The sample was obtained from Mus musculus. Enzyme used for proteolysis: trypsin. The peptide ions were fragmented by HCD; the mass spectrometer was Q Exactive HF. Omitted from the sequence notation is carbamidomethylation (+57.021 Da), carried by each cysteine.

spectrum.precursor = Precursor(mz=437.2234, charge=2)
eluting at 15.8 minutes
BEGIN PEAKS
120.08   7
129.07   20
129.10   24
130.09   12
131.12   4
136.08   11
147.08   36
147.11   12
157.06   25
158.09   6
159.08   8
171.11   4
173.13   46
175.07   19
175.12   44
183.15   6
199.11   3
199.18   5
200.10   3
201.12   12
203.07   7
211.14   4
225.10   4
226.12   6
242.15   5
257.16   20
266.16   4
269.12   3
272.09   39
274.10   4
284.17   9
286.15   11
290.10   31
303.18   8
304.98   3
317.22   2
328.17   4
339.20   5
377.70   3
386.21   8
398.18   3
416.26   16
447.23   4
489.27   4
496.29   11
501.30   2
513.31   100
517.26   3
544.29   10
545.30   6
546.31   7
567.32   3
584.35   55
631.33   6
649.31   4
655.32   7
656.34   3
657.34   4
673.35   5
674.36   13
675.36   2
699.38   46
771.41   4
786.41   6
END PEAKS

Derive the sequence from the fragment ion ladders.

A precursor at m/z 437.2234 with charge 2+ means a neutral mass of 872.432 Da.

y-ion ladder, read starting at the C-terminus, from H2O plus a proton (19.018):
y1 175.12: +156.10 = R
y2 303.18: +128.06 = Q
y3 416.26: +113.08 = L/I
y4 513.31: +97.05 = P
y5 584.35: +71.04 = A
y6 699.38: +115.03 = D
y7 786.41: +87.03 = S
From: last y ion; to: whole peptide (MH+); difference: 87.03 = S

The b series is read from the N-terminus and starts from a proton (1.007):
b2 175.07: +174.06 = a gap consistent with S + S
b3 290.10: +115.03 = D

The match is SSDAPLQR (calculated mass 872.435 Da). Note that the steps do not separate L from I.

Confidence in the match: confident
Fragment annotation: 147.08 a2 | 157.06 b2-H2O | 158.09 y1-NH3 | 175.07 b2 | 175.12 y1 | 183.15 PL-CO internal | 203.07 SD internal | 211.14 PL internal | 242.15 LQ internal | 257.16 y4++ | 272.09 b3-H2O | 274.10 SDA internal | 286.15 y2-NH3 | 290.10 b3 | 303.18 y2 | 339.20 PLQ internal | 416.26 y3 | 496.29 y4-NH3 | 513.31 y4 | 567.32 y5-NH3 | 584.35 y5 | 699.38 y6 | 786.41 y7